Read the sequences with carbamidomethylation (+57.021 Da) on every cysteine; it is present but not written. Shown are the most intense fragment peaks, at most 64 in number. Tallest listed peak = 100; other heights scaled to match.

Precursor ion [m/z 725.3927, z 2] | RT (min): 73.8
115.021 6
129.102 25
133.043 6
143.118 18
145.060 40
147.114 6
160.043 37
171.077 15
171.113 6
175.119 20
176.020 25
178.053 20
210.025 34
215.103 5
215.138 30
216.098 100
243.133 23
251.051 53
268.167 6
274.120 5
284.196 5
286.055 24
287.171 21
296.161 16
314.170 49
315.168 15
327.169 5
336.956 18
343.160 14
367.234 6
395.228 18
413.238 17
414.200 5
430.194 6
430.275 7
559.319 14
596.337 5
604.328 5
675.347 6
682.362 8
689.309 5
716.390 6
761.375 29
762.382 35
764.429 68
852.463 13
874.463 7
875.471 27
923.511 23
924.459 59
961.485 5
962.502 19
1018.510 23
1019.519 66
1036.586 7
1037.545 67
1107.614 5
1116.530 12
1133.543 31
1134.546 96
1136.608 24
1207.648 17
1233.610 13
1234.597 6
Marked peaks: 764.429 y7 | 1037.545 y9 | 924.459 y8 | 314.170 b3 | 215.138 a2 | 129.102 y1-H2O | 1136.608 y10 | 243.133 b2 | 395.228 b4-H2O | 413.238 b4 | 1207.648 y11 | 296.161 b3-H2O | 147.114 y1 | 716.390 parent-H2O^2 | 133.043 immonium C(cam) | 604.328 y11^2 | 284.196 internal LAV | 596.337 y5
Match: ELAVLCPAGTYKK
Confidence in the match: 99%
Mods: only the fixed ones
Chemical formula: C65H108N16O19S
Mass error: +0.8 ppm
Bonds covered: 7 of 12
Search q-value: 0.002
Order not shown by the fragments: E1-L2, P7-A8, G9-K12

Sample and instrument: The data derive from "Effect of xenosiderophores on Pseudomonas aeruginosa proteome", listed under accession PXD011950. The sample originates from Pseudomonas aeruginosa PAO1. Experimental condition: strain: PAO1; material: cell lysate; medium: iron-starvation medium. Proteins were proteolysed with trypsin. The mass spectrometer was Q Exactive.